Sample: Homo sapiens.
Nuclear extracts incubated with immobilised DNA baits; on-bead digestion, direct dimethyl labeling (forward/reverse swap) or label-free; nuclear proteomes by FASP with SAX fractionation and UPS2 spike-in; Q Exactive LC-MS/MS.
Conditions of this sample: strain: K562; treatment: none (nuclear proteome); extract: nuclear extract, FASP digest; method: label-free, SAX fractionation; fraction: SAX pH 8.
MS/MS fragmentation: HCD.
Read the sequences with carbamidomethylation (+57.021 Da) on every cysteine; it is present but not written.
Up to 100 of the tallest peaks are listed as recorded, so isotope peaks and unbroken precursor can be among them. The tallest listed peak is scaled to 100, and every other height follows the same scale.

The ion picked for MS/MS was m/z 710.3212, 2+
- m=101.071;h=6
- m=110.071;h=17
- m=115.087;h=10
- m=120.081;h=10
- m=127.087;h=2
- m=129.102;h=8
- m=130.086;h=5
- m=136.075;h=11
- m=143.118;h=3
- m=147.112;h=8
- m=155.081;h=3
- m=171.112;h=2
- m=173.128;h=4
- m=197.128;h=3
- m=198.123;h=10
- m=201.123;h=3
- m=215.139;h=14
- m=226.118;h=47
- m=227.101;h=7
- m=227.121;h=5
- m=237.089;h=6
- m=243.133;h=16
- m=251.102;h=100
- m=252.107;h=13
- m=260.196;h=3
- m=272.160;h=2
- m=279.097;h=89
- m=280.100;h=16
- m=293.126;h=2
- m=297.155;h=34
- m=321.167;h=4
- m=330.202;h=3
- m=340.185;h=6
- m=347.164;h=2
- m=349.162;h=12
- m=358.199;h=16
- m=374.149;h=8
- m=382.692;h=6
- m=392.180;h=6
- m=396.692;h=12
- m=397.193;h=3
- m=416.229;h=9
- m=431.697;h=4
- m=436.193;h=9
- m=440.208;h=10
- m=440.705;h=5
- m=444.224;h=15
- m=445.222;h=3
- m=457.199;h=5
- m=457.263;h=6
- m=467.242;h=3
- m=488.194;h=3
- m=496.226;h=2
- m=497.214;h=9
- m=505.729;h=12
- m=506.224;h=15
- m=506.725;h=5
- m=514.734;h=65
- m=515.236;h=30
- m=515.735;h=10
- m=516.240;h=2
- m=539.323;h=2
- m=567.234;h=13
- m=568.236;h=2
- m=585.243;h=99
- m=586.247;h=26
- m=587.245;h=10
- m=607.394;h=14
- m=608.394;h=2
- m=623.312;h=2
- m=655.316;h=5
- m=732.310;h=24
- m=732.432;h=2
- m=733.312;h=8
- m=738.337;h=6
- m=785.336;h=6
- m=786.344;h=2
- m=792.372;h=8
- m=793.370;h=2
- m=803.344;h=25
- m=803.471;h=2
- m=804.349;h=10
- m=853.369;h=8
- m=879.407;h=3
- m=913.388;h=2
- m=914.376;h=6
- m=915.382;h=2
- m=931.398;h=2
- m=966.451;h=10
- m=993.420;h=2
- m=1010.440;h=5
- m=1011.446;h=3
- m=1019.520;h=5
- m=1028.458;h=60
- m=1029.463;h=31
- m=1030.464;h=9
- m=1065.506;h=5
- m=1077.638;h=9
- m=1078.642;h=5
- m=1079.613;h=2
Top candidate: DYIPQAFPGGHSM
Chance of being right: 0.99
Could also be: none found
Modified residues: none
Elemental formula: C64H90N16O19S
Theoretical neutral mass: 1418.6289 Da
Mass error: -0.7 ppm
Matched intensity: 76%
Cleavages seen: 9 of 12
Species: Homo sapiens
Interpreted peaks:
* 251.102 = a2+
* 585.243 = y6+
* 279.097 = b2+
* 514.734 = y10++
* 1028.458 = y10+
* 226.118 = int(PQ)
* 297.155 = int(PQA)
* 1029.463 = y10+ iso1
* 515.236 = y10++ iso1
* 586.247 = y6+ iso1
* 803.344 = y8+
* 732.310 = y7+
* 110.071 = imm. H
* 280.100 = b2+ iso1
* 506.224 = y10-NH3++
* 444.224 = int(PQAF)
* 252.107 = int(GGH)
* 567.234 = y6-H2O+
* 505.729 = y10-H2O++
* 349.162 = int(PGGH)
* 136.075 = imm. Y
* 120.081 = imm. F
* 804.349 = y8+ iso1
* 198.123 = int(PQ-CO)
* 515.735 = y10++ iso2
* 587.245 = y6+ iso2
* 1030.464 = y10+ iso2
* 436.193 = int(PGGHS)
* 733.312 = y7+ iso1
* 374.149 = y3+
* 237.089 = y2+
* 101.071 = imm. Q
* 392.180 = b3+
* 914.376 = y9-NH3+
* 785.336 = y8-H2O+
* 1010.440 = y10-H2O+
* 506.725 = y10-NH3++ iso1
* 457.199 = y9-H2O++
* 227.121 = int(PQ) iso1
* 155.081 = int(PG)
* 488.194 = y5+
* 1011.446 = y10-H2O+ iso1
* 293.126 = y6++
* 913.388 = y9-H2O+
* 786.344 = y8-H2O+ iso1
* 127.087 = int(PG-CO)
* 568.236 = y6-H2O+ iso1
* 931.398 = y9+
* 915.382 = y9-NH3+ iso1
* 516.240 = y10++ iso3